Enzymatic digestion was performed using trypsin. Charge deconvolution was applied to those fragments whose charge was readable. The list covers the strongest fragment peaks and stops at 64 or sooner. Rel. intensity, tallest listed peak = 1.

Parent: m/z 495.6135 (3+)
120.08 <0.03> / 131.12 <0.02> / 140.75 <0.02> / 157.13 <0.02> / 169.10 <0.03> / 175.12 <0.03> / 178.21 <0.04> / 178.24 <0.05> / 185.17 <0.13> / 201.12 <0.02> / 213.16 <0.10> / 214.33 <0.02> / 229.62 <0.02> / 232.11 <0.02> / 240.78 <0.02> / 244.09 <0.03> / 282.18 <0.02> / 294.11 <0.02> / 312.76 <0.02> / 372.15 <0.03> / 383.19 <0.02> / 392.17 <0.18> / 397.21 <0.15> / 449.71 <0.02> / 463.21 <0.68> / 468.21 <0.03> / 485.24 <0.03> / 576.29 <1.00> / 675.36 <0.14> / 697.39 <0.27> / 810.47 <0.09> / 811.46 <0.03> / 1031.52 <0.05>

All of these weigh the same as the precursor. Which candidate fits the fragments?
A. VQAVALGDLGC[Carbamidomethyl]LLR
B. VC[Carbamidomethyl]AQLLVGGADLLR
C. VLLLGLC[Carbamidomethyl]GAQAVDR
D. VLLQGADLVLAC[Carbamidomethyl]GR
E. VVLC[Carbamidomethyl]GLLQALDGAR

Answer: D

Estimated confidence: 99%
Annotated peaks:
mz,ion
175.12,y1
392.17,y3
463.21,y4
232.11,y4++
576.29,y5
675.36,y6
1031.52,y10
213.16,b2
697.39,b7
810.47,b8
185.17,a2
244.09,internal GAD
372.15,internal QGAD